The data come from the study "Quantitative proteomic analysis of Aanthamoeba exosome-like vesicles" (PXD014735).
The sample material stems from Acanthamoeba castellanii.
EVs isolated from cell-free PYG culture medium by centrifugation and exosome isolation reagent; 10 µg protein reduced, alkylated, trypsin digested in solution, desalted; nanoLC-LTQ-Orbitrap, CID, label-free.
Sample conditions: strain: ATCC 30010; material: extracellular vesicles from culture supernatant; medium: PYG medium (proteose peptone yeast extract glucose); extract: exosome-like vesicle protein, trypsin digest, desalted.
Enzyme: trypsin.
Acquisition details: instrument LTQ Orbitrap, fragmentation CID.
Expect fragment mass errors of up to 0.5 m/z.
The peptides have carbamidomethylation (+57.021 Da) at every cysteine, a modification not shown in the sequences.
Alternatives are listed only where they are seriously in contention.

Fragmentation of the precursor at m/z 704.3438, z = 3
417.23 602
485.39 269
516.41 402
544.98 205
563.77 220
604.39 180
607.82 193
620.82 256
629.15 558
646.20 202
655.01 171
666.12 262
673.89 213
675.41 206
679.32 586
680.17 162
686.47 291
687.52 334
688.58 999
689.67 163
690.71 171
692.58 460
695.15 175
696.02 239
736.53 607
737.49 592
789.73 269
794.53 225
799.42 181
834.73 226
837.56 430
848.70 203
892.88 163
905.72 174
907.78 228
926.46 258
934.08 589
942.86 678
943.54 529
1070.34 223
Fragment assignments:
| m/z | ion |
|---|---|
| 417.23 | y3 |
| 485.39 | b10-H2O^2+ |
| 516.41 | y4 |
| 544.98 | b11^2+ |
| 629.15 | b12-H2O^2+ |
| 679.32 | y5 |
| 680.17 | y5 M+1 |
| 686.47 | a7 |
| 688.58 | b13^2+ |
| 736.53 | y6 |
| 789.73 | b15-H2O^2+ |
| 837.56 | y7 |
| 942.86 | y17^2+ |
Top candidate: NIAANTESSVTWTGYVQNR
Reliability: 90%
Modified residues: none
Chemical formula: C90H139N27O32
Calculated monoisotopic mass: 2110.0079 Da
Backbone bonds with an ion: 7 of 18
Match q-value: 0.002
Observed mass: 2110.010 Da
Specificity: one end was not made by the enzyme
Residues whose order the peaks leave open: N1-I2, A3-T11, Q17-R19